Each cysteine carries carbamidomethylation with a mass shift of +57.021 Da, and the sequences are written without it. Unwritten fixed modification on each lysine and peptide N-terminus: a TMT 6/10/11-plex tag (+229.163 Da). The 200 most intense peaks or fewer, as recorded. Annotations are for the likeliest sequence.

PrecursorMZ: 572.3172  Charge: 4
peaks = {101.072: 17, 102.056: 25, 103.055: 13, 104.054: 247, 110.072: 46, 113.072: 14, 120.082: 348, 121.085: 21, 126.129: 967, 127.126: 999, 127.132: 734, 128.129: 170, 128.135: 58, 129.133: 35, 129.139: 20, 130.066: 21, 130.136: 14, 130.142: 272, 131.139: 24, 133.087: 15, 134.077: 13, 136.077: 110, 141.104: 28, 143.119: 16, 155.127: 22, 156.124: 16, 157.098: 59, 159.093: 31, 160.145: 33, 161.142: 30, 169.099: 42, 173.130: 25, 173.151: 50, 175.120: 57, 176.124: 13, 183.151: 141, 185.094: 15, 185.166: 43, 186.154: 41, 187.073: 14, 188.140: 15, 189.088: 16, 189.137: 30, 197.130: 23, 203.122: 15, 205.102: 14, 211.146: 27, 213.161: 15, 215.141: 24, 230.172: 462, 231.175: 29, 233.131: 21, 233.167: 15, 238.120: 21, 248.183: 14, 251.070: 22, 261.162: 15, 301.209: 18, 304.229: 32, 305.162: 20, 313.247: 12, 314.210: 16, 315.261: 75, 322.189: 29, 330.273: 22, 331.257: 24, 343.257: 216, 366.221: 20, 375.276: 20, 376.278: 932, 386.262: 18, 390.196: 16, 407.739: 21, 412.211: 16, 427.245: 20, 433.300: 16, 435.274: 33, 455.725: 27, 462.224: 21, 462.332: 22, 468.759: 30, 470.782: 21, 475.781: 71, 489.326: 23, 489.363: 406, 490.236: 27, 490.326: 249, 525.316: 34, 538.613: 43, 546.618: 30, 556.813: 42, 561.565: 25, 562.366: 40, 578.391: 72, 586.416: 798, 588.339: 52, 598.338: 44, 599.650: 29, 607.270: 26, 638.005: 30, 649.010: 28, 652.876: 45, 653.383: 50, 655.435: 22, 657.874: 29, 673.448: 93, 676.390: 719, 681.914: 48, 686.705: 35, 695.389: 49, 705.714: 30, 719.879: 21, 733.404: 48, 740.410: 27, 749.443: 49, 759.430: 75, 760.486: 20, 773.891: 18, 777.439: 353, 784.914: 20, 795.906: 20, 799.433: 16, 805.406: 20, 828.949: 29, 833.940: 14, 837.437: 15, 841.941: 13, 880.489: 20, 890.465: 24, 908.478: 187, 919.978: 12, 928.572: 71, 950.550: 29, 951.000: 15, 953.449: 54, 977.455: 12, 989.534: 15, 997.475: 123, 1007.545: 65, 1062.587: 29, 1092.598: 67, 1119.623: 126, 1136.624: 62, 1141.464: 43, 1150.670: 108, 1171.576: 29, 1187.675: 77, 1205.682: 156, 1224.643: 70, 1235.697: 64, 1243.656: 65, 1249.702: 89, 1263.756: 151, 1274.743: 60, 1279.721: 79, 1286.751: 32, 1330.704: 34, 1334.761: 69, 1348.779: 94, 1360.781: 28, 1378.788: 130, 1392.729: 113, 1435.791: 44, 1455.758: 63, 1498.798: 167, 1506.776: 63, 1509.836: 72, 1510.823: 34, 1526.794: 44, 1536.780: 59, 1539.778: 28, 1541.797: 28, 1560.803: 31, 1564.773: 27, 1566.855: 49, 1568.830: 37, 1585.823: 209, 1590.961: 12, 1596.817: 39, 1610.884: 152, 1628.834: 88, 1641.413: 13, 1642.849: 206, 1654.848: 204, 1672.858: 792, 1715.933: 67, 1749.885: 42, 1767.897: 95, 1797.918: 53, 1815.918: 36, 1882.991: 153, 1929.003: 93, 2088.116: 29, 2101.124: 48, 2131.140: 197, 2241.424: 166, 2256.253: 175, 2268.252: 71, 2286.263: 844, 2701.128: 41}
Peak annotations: none
Ranked matches: unidentified
Neutral mass: 2285.240 Da

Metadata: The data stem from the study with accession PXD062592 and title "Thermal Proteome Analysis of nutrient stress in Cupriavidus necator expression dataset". The biological material was derived from Cupriavidus necator H16. Recorded for this sample: strain: H16; material: cells. The sample was digested using trypsin. Instrument used: Q Exactive. Processing: isotope clusters collapsed and converted to charge 1; other peaks left as measured.